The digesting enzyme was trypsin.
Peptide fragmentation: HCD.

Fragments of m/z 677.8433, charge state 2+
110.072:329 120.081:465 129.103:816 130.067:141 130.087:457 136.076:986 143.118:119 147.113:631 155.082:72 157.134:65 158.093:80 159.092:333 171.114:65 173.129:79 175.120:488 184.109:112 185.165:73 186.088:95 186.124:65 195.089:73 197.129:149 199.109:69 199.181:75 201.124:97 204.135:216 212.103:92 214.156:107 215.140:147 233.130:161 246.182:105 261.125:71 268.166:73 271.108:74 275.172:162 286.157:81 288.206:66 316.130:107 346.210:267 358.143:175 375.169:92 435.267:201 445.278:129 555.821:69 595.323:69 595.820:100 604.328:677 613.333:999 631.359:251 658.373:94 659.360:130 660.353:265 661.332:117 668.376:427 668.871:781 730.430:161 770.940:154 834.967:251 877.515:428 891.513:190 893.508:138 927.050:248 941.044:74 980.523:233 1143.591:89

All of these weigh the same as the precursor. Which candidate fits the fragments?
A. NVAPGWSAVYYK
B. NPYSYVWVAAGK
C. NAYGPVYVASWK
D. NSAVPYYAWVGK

B - NPYSYVWVAAGK. Count of matched b and y ions: 1 for A, 11 for B, 2 for C and 2 for D.

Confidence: 99%
Peak assignments: 136.08 = imm Y, 129.10 = y1-H2O, 147.11 = y1, 130.09 = y1-NH3, 159.09 = imm W, 346.21 = y4, 631.36 = y6, 980.52 = y9, 204.14 = y2, 358.14 = b3-NH3, 275.17 = y3, 730.43 = y7, 445.28 = y5, 184.11 = a2, 375.17 = b3, 212.10 = b2, 1143.59 = y10, 186.12 = y2-H2O